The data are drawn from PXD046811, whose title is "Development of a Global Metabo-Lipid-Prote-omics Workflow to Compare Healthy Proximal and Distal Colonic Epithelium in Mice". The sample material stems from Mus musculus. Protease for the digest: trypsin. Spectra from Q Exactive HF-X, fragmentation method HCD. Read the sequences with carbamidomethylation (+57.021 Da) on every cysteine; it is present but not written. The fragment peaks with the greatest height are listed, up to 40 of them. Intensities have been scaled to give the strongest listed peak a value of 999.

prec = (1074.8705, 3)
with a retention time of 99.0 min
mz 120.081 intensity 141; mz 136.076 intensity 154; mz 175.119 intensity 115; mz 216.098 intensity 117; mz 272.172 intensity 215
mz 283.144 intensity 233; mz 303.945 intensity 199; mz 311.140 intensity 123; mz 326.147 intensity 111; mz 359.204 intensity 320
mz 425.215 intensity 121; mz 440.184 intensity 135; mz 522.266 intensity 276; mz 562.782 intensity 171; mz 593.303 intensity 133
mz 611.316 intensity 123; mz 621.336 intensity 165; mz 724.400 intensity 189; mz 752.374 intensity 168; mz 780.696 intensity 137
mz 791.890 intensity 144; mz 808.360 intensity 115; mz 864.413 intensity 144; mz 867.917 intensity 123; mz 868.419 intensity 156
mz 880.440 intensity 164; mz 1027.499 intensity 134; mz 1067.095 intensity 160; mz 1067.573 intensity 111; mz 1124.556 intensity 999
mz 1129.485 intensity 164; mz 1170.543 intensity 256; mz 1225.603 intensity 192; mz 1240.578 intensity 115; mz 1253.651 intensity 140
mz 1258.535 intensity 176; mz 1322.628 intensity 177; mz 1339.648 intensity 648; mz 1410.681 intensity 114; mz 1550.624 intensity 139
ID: TSHVSVLGEDGSAVAATSTINTPFGAMVYSPR 99%
Calculated monoisotopic mass: 3221.5663 Da; Mass error: +7.3 ppm; Explained intensity: 67%; Backbone bonds with an ion: 18 of 31; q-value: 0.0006; Taxon: Mus musculus; Termini: one end was not made by the enzyme
What each peak is:
* 120.081 = imm F
* 136.076 = imm Y
* 175.119 = y1
* 216.098 = int(NT)
* 272.172 = y2
* 326.147 = b3
* 359.204 = y3
* 425.215 = b4
* 522.266 = y4
* 562.782 = y10^2+
* 593.303 = b6-H2O
* 611.316 = b6
* 621.336 = y5
* 724.400 = b7
* 752.374 = y6
* 791.890 = b17^2+
* 880.440 = y8
* 1027.499 = y9
* 1124.556 = y10
* 1225.603 = y11
* 1240.578 = b13
* 1322.628 = y12-NH3
* 1339.648 = b14
* 1410.681 = b15